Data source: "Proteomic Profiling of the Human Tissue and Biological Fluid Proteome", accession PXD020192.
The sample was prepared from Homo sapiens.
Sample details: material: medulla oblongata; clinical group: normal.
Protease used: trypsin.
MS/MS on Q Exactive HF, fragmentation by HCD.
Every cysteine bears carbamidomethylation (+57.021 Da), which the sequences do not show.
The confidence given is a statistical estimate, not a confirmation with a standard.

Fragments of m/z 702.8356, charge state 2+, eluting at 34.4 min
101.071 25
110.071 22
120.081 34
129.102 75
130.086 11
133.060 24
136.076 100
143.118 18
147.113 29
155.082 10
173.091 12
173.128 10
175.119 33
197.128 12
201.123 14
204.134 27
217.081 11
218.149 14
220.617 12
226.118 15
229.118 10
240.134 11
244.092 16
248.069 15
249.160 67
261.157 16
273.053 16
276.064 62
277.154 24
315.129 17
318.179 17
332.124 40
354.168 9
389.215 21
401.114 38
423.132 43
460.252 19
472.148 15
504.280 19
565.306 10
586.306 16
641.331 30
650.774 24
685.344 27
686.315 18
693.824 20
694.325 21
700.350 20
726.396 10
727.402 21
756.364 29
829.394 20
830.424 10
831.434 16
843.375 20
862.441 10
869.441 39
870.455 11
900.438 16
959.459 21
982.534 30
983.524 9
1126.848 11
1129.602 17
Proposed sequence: DCFILDHGKDGK
Confidence in the match: 99%
Mods: only the fixed ones; Molecular formula: C60H93N17O20S; Mass error: +4.5 ppm; Intensity explained: 36%; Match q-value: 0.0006; Observed mass: 1403.657 Da; Residues whose order the peaks leave open: D1-C2, G8-D10
What each peak is:
110.071: imm H
120.081: imm F
129.102: y1-H2O
130.086: y1-NH3
147.113: y1
204.134: y2
248.069: a2
276.064: b2
423.132: b3
504.280: y5
565.306: y10^2
641.331: y6
693.824: precursor-H2O^2
694.325: precursor-NH3^2
756.364: y7
869.441: y8
982.534: y9
1129.602: y10